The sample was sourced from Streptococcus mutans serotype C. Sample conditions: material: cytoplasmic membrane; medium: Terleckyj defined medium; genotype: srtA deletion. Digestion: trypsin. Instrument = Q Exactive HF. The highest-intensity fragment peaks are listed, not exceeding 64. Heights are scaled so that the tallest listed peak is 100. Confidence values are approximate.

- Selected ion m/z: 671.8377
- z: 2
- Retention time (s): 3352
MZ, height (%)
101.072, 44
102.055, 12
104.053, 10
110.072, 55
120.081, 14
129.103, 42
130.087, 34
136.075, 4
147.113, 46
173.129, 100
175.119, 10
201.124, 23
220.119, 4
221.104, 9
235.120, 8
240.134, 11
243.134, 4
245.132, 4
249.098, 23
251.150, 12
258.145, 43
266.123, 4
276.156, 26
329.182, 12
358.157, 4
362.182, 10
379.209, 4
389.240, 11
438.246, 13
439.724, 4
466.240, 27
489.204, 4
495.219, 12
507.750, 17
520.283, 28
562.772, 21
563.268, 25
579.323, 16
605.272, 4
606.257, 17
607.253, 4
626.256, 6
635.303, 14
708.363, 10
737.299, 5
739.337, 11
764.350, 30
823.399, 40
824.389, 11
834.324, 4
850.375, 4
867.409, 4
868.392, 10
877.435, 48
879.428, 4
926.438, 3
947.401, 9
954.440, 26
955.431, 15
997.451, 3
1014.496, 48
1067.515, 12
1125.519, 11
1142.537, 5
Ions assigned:
  147.113 y1
  276.156 y2
  389.240 y3
  520.283 y4
  635.303 y5
  764.350 y6
  877.435 y7
  1014.496 y8
  507.750 y8++
  1142.537 y9
  201.124 b2
  329.182 b3
  466.240 b4
  579.323 b5
  708.363 b6
  823.399 b7
  954.440 b8
  1067.515 b9
  129.103 y1-H2O
  130.087 y1-NH3
  258.145 y2-H2O
  997.451 y8-NH3
  1125.519 y9-NH3
  562.772 y9-H2O++
  563.268 y9-NH3++
  173.129 a2
  438.246 a4
  926.438 a8
  243.134 int(LE)
  245.132 int(ML)
  251.150 int(HL)
  266.123 int(QH)
  379.209 int(IQH)
  489.204 int(LEDM)
  495.219 int(HLED)
  101.072 Imm-Q
  102.055 Imm-E
  104.053 Imm-M
  110.072 Imm-H
Candidates, best first:
#1 SIQHLEDMLEK: firm, 99%
Modified residues: none; Calculated monoisotopic mass: 1341.6599 Da; Precursor mass error: +0.7 ppm; Measured neutral mass: 1341.661 Da; Stretches of unproven order: S1-I2